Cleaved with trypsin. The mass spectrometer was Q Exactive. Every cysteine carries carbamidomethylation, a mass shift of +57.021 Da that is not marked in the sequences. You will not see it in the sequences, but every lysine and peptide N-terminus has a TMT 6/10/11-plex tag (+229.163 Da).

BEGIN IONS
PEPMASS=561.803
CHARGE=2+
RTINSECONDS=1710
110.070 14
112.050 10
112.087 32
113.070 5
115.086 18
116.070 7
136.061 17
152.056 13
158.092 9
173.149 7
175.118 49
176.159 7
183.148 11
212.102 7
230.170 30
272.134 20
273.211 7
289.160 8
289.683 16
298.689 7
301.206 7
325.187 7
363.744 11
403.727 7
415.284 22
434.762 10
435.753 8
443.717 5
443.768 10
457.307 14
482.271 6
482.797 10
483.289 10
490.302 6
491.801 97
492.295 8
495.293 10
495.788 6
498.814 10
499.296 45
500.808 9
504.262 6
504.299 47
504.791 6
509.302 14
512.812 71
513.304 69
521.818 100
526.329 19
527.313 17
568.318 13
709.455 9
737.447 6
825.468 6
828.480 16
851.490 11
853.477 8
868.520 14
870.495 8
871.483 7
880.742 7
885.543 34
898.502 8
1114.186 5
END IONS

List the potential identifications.
ARS(+79.97)PINR
Conf.: 0.99

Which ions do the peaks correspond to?
mz,ion
112.087,imm R-NH3
158.092,y1-NH3
175.118,y1
230.170,tag ion
272.134,y2-NH3
273.211,a1
289.160,y2
301.206,b1
325.187,int. PIN
457.307,b2
482.271,y4-NH3
499.296,y4
512.812,parent-H3PO4 2+
526.329,b3-H3PO4
568.318,y5-H3PO4

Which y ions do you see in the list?
y1, y2 and y4.

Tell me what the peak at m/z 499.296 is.
At m/z 499.296: y4, corresponding to the last 4 residues (PINR), charge 1+.

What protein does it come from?
Denticleless protein homolog (DTL, Q9NZJ0), residues 476 to 482.

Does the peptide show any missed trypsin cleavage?
After R2; 1 in total.